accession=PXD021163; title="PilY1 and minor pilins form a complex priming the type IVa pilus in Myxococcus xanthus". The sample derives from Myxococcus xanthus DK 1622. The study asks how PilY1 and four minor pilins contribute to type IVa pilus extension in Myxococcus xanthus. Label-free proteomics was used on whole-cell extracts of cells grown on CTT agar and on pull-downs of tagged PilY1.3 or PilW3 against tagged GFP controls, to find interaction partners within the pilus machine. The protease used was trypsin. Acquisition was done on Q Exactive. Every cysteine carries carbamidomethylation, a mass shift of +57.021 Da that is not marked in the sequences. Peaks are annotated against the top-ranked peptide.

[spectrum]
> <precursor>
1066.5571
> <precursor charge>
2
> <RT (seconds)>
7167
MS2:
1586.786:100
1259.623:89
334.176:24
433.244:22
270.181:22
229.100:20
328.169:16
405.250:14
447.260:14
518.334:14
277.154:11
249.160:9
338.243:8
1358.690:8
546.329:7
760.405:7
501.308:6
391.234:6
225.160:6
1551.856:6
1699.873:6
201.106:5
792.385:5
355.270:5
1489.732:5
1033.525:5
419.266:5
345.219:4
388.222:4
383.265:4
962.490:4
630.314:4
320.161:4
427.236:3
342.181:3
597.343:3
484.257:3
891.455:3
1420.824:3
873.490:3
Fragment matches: y15 at 1586.786; y12 at 1259.623; internal-GIY at 334.176; b4 at 433.244; b3 at 270.181; internal-PM at 229.100; internal-PMV at 328.169; a4 at 405.250; internal-GIYL at 447.260; a5 at 518.334; internal-IY at 277.154; internal-IY-CO at 249.160; y13 at 1358.690; b5 at 546.329; y16 at 1699.873; internal-PM-CO at 201.106; y7 at 792.385; y14 at 1489.732; y10 at 1033.525; y9 at 962.490; y12^2 at 630.314; y8 at 891.455; b8 at 873.490
Candidates:
- VGIYLPMVPEAAVAMLACAR (very high)
Modifications: only the fixed ones; Chemical formula: C95H158N24O25S3; Bond coverage: 10 of 19; From protein: Acetyl-coenzyme A synthetase (acsA, Q1D984); Residues: 150-169; Organism: Myxococcus xanthus; Order not shown by the fragments: V1-I3, P9-E10, A14-R20